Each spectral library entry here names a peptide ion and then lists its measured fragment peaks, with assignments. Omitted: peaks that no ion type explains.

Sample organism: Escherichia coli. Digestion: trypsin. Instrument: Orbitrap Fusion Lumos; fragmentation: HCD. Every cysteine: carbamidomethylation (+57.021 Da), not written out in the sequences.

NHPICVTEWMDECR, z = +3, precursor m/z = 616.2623
mass=579.22;height=100 [y4]
mass=710.26;height=98 [y5]
mass=896.34;height=97 [y6]
mass=951.44;height=88 [b8]
mass=159.09;height=55 [immonium W]
mass=1025.38;height=38 [y7]
mass=721.35;height=36 [b6]
mass=622.28;height=31 [b5]
mass=448.68;height=29 [y6 2+]
mass=569.26;height=27 [b9 2+]
mass=411.70;height=25 [b7 2+]
mass=467.22;height=25 [b8-H2O 2+]
mass=1126.43;height=21 [y8]
mass=464.19;height=21 [y3]
mass=1137.52;height=21 [b9]
mass=804.39;height=20 [b7-H2O]
mass=402.70;height=20 [b7-H2O 2+]
mass=822.40;height=17 [b7]
mass=252.11;height=16 [b2]
mass=335.15;height=15 [y2]
mass=355.63;height=13 [y5 2+]
mass=311.64;height=13 [b5 2+]
ID confidence: 99%

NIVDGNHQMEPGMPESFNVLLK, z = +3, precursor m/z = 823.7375
mass=1046.59;height=100 [y9]
mass=523.80;height=62 [y9 2+]
mass=1138.50;height=51 [b10]
mass=666.36;height=43 [y12 2+]
mass=200.14;height=35 [a2]
mass=712.31;height=28 [b13 2+]
mass=1423.61;height=27 [b13]
mass=1121.54;height=24 [y20 2+]
mass=1331.71;height=20 [y12]
mass=646.79;height=18 [b12 2+]
mass=228.14;height=17 [b2]
mass=820.50;height=12 [y7]
mass=1292.57;height=11 [b12]
mass=569.75;height=11 [b10 2+]
mass=1072.00;height=9 [y19 2+]
mass=674.31;height=9 [internal PESFNV]
mass=155.08;height=7 [internal PG]
mass=1009.46;height=7 [b9]
mass=949.54;height=7 [y8]
mass=286.12;height=6 [internal PGM]
mass=327.20;height=6 [b3]
mass=1234.65;height=5 [y11]
mass=227.10;height=4 [internal EP]
mass=589.32;height=4 [y10 2+]
mass=878.41;height=4 [b8]
mass=1121.47;height=3 [b10-NH3]
mass=733.46;height=3 [y6]
mass=373.28;height=3 [y3]
mass=260.20;height=3 [y2]
mass=1177.63;height=3 [y10]
mass=787.40;height=3 [y14-H2O 2+]
mass=1113.03;height=3 [y20-NH3 2+]
mass=1014.49;height=3 [y18 2+]
ID confidence: 99%

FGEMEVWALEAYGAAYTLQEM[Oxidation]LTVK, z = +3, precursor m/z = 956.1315
mass=864.45;height=100 [y7]
mass=1078.59;height=98 [y9]
mass=1241.65;height=76 [y10]
mass=347.23;height=54 [y3]
mass=977.54;height=53 [y8]
mass=1192.54;height=49 [b10]
mass=736.40;height=46 [y6]
mass=950.46;height=43 [prec-NH3 3+]
mass=950.41;height=39 [b8]
mass=1440.74;height=38 [y13]
mass=1263.58;height=31 [b11]
mass=1063.50;height=31 [b9]
mass=460.31;height=28 [y4]
mass=246.18;height=25 [y2]
mass=292.13;height=24 [internal AYG]
mass=334.14;height=22 [b3]
mass=693.29;height=22 [b6]
ID confidence: 99%